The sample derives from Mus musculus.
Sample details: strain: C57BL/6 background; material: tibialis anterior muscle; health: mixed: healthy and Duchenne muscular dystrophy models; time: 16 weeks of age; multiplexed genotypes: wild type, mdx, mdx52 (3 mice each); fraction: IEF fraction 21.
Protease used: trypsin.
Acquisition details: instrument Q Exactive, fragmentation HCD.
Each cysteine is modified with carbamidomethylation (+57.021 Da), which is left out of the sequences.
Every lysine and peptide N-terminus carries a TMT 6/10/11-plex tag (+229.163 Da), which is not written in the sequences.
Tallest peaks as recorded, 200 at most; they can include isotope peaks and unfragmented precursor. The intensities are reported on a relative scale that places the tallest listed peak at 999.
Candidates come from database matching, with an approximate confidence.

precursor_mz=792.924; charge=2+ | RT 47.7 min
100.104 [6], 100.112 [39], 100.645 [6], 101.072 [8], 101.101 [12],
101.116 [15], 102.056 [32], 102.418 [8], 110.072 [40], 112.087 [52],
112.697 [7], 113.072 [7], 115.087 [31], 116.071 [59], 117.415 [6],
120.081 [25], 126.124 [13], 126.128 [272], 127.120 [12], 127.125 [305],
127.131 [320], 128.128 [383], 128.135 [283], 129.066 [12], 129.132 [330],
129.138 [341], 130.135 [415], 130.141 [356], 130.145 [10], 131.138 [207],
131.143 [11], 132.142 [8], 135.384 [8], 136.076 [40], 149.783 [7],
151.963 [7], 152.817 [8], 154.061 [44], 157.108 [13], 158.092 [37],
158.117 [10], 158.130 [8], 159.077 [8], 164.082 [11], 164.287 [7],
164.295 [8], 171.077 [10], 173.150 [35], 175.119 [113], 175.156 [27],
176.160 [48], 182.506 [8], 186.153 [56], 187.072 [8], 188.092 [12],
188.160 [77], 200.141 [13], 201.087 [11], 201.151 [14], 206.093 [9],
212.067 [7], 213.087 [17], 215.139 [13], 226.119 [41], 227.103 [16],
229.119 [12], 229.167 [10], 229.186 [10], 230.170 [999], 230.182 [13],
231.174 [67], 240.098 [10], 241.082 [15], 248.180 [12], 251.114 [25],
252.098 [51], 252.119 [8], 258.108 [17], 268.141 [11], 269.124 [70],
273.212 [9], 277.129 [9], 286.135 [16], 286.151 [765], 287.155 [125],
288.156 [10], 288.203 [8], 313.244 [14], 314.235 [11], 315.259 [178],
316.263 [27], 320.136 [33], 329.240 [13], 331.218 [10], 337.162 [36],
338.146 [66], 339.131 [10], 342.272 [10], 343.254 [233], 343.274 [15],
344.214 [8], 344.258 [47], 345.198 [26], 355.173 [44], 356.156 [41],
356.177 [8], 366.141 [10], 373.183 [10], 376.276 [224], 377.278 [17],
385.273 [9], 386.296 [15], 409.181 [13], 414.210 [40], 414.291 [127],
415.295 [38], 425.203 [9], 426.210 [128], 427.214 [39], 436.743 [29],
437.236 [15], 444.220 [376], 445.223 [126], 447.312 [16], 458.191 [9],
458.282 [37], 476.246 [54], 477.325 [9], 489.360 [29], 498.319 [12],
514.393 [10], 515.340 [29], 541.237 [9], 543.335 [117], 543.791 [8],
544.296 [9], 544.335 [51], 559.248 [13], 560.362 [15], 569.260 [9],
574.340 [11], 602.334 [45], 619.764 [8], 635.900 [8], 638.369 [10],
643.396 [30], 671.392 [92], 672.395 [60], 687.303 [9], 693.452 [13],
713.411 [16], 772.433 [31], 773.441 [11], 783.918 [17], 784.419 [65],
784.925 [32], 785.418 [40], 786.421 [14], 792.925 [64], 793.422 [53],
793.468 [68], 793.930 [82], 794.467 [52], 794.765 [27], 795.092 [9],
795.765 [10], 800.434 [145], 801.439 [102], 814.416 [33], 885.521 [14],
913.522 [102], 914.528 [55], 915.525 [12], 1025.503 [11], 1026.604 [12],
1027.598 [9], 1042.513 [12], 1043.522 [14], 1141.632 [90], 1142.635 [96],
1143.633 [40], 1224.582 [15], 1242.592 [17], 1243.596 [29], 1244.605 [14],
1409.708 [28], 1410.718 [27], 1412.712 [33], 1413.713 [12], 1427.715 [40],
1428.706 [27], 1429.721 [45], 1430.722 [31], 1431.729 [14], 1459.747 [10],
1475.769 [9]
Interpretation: IAEQELLDASE[-18.0106]R [85%]; IAEQELLDAS[-18.0106]ER [5%]
Modified residues: dehydration on E11
Formula: C65[13C]4H114N17[15N]O24
Explained intensity: 77%
Bond coverage: 11 of 11
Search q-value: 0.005
Precursor neutral mass: 1583.833 Da
Residues the ladder does not order: none
Peak annotations (best match):
101.072 immonium Q
102.056 immonium E
112.087 immonium R-NH3
126.124 tag reporter
126.128 tag reporter
127.120 tag reporter
127.125 tag reporter
127.131 tag reporter
128.128 tag reporter
128.135 tag reporter
129.132 tag reporter
129.138 tag reporter
130.135 tag reporter
130.141 tag reporter
130.145 tag reporter
131.138 tag reporter
131.143 tag reporter
132.142 tag reporter isotope
157.108 y1-H2O
158.092 y1-NH3
159.077 internal-AS
175.119 y1
187.072 internal-DA
201.087 internal-AE
229.119 internal-LD
230.170 tag ion
231.174 tag ion isotope
240.098 internal-EQ-H2O
258.108 internal-EQ
268.141 y2-H2O
269.124 y2-NH3
286.151 y2
287.155 y2 isotope
288.156 y2 2nd isotope
315.259 a1
316.263 a1 isotope
343.254 b1
344.258 b1 isotope
355.173 y3-H2O
356.156 y3-NH3
356.177 y3-H2O isotope
373.183 y3
386.296 a2
414.291 b2
415.295 b2 isotope
426.210 y4-H2O
427.214 y4-H2O isotope
444.220 y4
445.223 y4 isotope
458.191 internal-AEQE
515.340 a3
541.237 y5-H2O
543.335 b3
544.335 b3 isotope
559.248 y5
643.396 a4
671.392 b4
672.395 b4 isotope
783.918 p-H2O 2+
784.419 p-NH3 2+
784.925 p-NH3 2+ isotope
792.925 p 2+
793.422 p 2+ isotope
793.930 p 2+ 2nd isotope
800.434 b5
801.439 b5 isotope
885.521 a6
913.522 b6
914.528 b6 isotope
915.525 b6 2nd isotope
1026.604 b7
1042.513 y9
1043.522 y9 isotope
1141.632 b8
1142.635 b8 isotope
1143.633 b8 2nd isotope
1224.582 y11-H2O
1242.592 y11